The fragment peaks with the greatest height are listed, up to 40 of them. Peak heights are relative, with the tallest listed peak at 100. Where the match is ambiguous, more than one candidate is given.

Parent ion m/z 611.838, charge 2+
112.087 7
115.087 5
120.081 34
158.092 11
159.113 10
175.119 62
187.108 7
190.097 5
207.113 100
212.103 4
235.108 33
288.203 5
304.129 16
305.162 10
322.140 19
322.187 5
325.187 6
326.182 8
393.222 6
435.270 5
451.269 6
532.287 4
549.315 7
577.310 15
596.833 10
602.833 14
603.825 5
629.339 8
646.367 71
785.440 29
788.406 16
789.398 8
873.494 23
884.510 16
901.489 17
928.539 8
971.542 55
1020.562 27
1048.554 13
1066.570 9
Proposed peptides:
1. SFSVRPNLFR, 99%
Modified residues: none; Theoretical neutral mass: 1221.6618 Da; Explained intensity: 91%; Bonds covered: 7 of 9; Order not fixed by the main ion series: S1-F2, V4-R5
Marked peaks: 207.11 a2+ | 646.37 y5+ | 175.12 y1+ | 971.54 y8-NH3+ | 120.08 imm F | 235.11 b2+ | 785.44 y6-NH3+ | 1020.56 a9+ | 873.49 a8+ | 322.14 b3+ | 901.49 b8+ | 884.51 y7-NH3+ | 304.13 b3-H2O+ | 788.41 b7+ | 577.31 b5+ | 602.83 p-H2O++ | 1048.55 b9+ | 158.09 y1-NH3+ | 305.16 y2-NH3+ | 159.11 int. SV-CO | 629.34 y5-NH3+ | 187.11 int. SV | 112.09 imm R-NH3 | 549.32 y4+ | 325.19 int. PNL | 451.27 y7++ | 393.22 y6-NH3++ | 322.19 y2+ | 435.27 y3+ | 532.29 y4-NH3+ | 212.10 int. PN

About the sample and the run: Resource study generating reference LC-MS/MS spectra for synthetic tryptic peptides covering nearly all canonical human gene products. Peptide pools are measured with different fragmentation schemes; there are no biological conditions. Sample conditions: run type: standard. MS/MS fragmentation: HCD. Material: synthetic peptides.